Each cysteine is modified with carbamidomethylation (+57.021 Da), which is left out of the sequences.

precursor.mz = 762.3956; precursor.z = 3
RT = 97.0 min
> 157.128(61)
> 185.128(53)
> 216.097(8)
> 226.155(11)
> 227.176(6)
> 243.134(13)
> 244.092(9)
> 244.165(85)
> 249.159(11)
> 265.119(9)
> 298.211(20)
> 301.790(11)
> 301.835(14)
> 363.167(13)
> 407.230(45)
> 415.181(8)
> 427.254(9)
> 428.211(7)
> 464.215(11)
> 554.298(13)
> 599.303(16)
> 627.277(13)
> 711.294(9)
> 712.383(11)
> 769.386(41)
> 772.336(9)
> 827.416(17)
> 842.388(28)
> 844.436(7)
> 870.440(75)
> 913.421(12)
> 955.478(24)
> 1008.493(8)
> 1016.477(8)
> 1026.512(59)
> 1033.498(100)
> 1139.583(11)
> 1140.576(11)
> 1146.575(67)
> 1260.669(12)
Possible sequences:
- AILEGDIDQALLYTSQFYPK (high, 99%)
Chemical formula: C106H161N23O33; Calculated monoisotopic mass: 2284.1627 Da; Intensity explained: 80%; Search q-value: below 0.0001; From protein: Protein SSH4 (SMACR_08383, A0A8S8ZRV3); Residues: 481-500; Species: Sordaria macrospora; Observed mass: 2284.165 Da; Residues whose order the peaks leave open: A1-I2, G5-D6, S15-Q16, P19-K20
Annotation:
> 157.128(61) (unassigned)
> 185.128(53) (b2+)
> 216.097(8) (int SQ)
> 226.155(11) (y2-H2O+)
> 227.176(6) (int IL)
> 243.134(13) (int LE)
> 244.092(9) (int DQ)
> 244.165(85) (y2+)
> 249.159(11) (unassigned)
> 265.119(9) (int YT)
> 298.211(20) (b3+)
> 301.790(11) (unassigned)
> 301.835(14) (unassigned)
> 363.167(13) (int SQF)
> 407.230(45) (y3+)
> 415.181(8) (int LEGD)
> 427.254(9) (b4+)
> 428.211(7) (int IDQA)
> 464.215(11) (int TSQF)
> 554.298(13) (y4+)
> 599.303(16) (b6+)
> 627.277(13) (unassigned)
> 711.294(9) (unassigned)
> 712.383(11) (b7+)
> 769.386(41) (y6+)
> 772.336(9) (unassigned)
> 827.416(17) (b8+)
> 842.388(28) (unassigned)
> 844.436(7) (unassigned)
> 870.440(75) (y7+)
> 913.421(12) (unassigned)
> 955.478(24) (b9+)
> 1008.493(8) (b10-H2O+)
> 1016.477(8) (y8-NH3+)
> 1026.512(59) (b10+)
> 1033.498(100) (y8+)
> 1139.583(11) (b11+)
> 1140.576(11) (b11+ iso1)
> 1146.575(67) (y9+)
> 1260.669(12) (unassigned)

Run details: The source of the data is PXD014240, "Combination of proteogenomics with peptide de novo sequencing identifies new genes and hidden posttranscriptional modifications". The analysed material came from Sordaria macrospora. Sample details: strain: R19027 (wild type); genotype: wild type; genome: PRJNA391581; material: mycelium; time: 7 days; medium: BMM liquid medium; method: trypsin digestion, pH 8. Protease: trypsin.